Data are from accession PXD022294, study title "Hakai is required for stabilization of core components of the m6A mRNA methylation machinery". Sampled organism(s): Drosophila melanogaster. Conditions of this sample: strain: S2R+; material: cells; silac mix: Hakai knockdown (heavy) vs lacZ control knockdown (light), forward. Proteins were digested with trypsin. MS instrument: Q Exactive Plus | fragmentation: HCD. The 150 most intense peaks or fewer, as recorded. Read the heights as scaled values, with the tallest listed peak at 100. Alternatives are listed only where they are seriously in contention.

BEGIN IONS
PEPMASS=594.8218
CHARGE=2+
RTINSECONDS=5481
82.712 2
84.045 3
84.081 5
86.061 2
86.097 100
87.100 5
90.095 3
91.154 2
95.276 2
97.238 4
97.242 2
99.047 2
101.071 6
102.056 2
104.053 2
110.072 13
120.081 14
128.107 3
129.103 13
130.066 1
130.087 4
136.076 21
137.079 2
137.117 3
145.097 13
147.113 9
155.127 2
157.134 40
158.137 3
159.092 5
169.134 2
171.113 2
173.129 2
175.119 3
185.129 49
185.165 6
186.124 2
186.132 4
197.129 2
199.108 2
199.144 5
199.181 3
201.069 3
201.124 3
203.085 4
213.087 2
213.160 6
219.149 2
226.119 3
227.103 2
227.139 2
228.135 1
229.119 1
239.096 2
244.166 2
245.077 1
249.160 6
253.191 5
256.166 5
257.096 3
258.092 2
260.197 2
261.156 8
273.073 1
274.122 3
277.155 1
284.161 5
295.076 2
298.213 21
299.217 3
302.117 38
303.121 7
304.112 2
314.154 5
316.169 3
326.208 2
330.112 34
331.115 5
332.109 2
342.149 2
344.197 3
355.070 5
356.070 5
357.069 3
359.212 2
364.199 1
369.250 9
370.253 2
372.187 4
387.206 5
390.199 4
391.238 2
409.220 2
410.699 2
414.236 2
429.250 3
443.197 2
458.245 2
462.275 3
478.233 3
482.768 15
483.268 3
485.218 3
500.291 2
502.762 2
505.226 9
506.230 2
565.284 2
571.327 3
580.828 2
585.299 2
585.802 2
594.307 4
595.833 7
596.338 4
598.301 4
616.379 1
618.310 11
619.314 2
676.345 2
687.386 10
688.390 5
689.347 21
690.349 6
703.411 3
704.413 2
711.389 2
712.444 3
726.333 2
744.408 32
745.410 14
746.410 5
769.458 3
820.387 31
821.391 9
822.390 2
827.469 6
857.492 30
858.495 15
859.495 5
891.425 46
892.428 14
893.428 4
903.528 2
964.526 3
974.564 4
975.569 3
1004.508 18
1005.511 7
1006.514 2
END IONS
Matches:
1. ALIAMALDENK, very high, 99%
Precursor mass error: +5.9 ppm | Matched intensity: 49% | Backbone bonds with an ion: 9 of 10 | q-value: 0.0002 | Protein: Nuclear autoantigenic sperm protein homolog (Nasp, Q9I7K6) | Position in protein: 110-120 | Organism: Drosophila melanogaster | Precursor neutral mass: 1187.629 Da | Residues the ladder does not order: A1-L2
Peak labels:
86.097  Imm-L/I
185.129  b2
891.425  y8
157.134  a2
820.387  y7
689.347  y6
298.213  b3
1004.508  y9
892.428  y8 M+1
129.103  y1-H2O
618.310  y5
147.113  y1
821.391  y7 M+1
369.250  b4
505.226  y4
261.156  y2
1005.511  y9 M+1
690.349  y6 M+1
87.100  Imm-L/I M+1
387.206  internal IAMA
84.081  Imm-K-NH3
390.199  y3
372.187  y3-H2O
893.428  y8 M+2
130.087  y1-NH3
186.132  b2 M+1
203.085  internal AM
316.169  internal IAM
299.217  b3 M+1
84.045  Imm-E-H2O
201.124  internal LD-CO
274.122  internal AMA
158.137  a2 M+1
571.327  b6
429.250  internal LIAM
104.053  Imm-M
102.056  Imm-E
822.390  y7 M+2
619.314  y5 M+1
506.230  y4 M+1
502.762  y9++
1006.514  y9 M+2
500.291  b5
410.699  y7++
370.253  b4 M+1
229.119  internal LD
245.077  internal DE